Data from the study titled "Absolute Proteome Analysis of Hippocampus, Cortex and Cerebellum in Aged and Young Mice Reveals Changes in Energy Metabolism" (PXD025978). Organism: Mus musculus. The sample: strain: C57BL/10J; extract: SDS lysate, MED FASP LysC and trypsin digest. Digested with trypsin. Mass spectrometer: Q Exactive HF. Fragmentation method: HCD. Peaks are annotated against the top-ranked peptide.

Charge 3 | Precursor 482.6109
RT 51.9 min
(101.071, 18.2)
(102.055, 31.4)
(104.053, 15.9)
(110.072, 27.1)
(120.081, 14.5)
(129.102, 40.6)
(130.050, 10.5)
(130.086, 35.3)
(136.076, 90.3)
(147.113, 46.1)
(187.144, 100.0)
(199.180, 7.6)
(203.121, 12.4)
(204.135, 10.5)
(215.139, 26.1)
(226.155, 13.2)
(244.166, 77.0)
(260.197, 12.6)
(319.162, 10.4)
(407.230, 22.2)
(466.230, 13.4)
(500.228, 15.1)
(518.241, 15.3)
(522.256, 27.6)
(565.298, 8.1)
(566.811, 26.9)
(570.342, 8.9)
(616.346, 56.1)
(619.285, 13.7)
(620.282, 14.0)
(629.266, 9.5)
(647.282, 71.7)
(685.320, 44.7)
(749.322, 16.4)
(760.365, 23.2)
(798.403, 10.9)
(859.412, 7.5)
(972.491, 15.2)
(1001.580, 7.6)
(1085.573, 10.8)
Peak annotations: y1 +K = 147.113, y2 +L = 260.197, y3++ +I = 187.144, y8 = 1001.580, y9++ +M = 566.811, y10++ +V = 616.346, b2 +TL = 215.139, y1-H2O = 129.102, y1-NH3 = 130.086, b6-NH3 = 685.320, immonium Q = 101.071, immonium E = 102.055, immonium M = 104.053
Best candidate: TLVMEQRSQILK
ID confidence: high
Chemical formula: C62H112N18O19S; Monoisotopic mass: 1444.8072 Da; Matched intensity: 44%; Bond coverage: 6 of 11; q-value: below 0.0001; Species: Mus musculus
Probably mixed in: ERMTELYDYPK/3 at m/z 482.23, with y2 = 244.166, y3 = 407.230, b4 = 518.241, y4 = 522.256, b5 = 647.282, b6 = 760.365, y6 = 798.403